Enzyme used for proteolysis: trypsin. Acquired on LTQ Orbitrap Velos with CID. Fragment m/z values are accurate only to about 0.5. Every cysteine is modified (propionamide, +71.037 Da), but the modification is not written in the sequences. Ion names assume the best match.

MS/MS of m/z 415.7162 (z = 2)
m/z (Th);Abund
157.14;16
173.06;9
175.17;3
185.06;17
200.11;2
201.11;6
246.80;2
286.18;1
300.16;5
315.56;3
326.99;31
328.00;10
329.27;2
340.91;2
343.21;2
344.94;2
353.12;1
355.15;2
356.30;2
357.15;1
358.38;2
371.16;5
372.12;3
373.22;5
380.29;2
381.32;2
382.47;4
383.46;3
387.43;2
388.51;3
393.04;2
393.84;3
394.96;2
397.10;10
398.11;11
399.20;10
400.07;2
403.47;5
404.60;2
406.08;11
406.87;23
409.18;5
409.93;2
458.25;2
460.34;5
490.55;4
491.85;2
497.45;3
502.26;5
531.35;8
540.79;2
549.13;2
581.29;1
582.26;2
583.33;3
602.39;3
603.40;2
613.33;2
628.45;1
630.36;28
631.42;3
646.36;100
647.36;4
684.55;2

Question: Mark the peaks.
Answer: [(373.22, "y3"), (460.34, "y4"), (531.35, "y5"), (646.36, "y6"), (185.06, "b2"), (300.16, "b3"), (371.16, "b4"), (458.25, "b5"), (157.14, "a2"), (343.21, "a4"), (406.87, "parent-H2O^2"), (647.36, "y6 M+1")]

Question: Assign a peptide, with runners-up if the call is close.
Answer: AIDASPEK
P(correct): 99%

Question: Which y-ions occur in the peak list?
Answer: y3, y4, y5 and y6.

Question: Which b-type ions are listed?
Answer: b2, b3, b4 and b5.

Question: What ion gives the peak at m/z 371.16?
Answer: The ion b4 gives the peak at m/z 371.16; it corresponds to the first 4 residues (AIDA), charge 1+.

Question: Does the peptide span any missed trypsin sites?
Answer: Missed cleavages: none.